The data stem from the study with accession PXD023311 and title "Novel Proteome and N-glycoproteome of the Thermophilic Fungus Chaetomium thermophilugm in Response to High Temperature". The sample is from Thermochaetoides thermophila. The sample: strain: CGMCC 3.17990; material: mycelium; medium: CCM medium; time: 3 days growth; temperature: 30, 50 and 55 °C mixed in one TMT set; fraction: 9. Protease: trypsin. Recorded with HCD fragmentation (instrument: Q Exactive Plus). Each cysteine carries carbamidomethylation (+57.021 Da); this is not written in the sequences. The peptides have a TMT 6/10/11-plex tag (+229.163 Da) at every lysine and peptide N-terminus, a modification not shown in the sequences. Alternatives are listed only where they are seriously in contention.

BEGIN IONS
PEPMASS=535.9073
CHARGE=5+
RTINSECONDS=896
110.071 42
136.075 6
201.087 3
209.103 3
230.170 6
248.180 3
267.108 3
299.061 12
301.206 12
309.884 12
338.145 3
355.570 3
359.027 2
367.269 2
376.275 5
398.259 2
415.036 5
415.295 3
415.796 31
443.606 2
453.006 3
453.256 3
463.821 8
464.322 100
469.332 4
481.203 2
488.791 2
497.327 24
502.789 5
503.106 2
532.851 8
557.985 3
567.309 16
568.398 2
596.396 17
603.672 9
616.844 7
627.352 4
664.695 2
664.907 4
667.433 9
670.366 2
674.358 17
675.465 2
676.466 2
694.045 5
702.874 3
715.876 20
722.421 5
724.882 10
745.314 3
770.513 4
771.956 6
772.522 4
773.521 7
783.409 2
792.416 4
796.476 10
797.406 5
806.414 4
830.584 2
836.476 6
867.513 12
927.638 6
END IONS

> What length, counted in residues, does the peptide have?
It has 18 residues.

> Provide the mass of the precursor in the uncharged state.
2674.500 Da, i.e. (m/z − 1.00728) × 5.

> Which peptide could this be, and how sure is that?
{"APVVAEAHEVDTYHPPKK": 0.99}

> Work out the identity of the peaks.
y(4)(2+) 464.322
imm. H 110.071
y(3)(2+) 415.796
b(3) 497.327
b(12)-H2O(2+) 715.876
b(11)(2+) 674.358
b(4) 596.396
b(9)(2+) 567.309
y(4)(3+) 309.884
b(1) 301.206
b(7) 867.513
b(12)(2+) 724.882
b(6) 796.476
b(5) 667.433
y(11)(3+) 603.672
y(5)(2+) 532.851
b(10)(2+) 616.844
y(4) 927.638
tag ion 230.170
imm. Y 136.075
y(10)(2+) 836.476
y(9)(2+) 771.956
b(8)(2+) 502.789
b(13)-H2O(2+) 797.406
y(8)(2+) 722.421
y(1) 376.275
y(14)(3+) 694.045
y(12)(3+) 627.352
b(13)(2+) 806.414
a(3) 469.332
y(7)(2+) 664.907
y(10)(3+) 557.985
internal-EAH 338.145
internal-HE 267.108
internal-AH 209.103
y(5)(3+) 355.570
internal-AE 201.087
y(13)(3+) 670.366
y(3) 830.584
a(4) 568.398
y(2)(2+) 367.269
b(2) 398.259
internal-HEVD 481.203
y(7)(3+) 443.606

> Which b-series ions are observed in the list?
b1, b2, b3, b4, b5, b6, b7, b8, b9, b10, b11, b12 and b13.

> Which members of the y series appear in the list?
y1, y2, y3, y4, y5, y7, y8, y9, y10, y11, y12, y13 and y14.